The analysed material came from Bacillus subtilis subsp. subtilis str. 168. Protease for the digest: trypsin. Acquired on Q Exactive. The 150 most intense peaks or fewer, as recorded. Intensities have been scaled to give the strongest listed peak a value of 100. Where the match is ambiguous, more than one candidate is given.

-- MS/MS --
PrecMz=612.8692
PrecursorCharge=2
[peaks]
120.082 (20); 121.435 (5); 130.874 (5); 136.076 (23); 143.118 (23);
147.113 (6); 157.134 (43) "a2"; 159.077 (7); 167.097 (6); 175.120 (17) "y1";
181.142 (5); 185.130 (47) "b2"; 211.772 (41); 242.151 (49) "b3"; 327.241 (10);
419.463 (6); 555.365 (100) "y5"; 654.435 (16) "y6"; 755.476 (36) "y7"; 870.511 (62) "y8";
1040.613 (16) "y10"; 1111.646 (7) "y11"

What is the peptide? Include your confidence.
LAGLDTVPAIVR [confident]

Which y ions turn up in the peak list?
y1, y5, y6, y7, y8, y10 and y11.

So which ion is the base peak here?
m/z 555.365 is y5: the last 5 residues (PAIVR), charge 1+.

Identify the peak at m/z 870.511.
The identity of the m/z 870.511 peak is y8: the last 8 residues (DTVPAIVR), charge 1+.

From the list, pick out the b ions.
b2 and b3.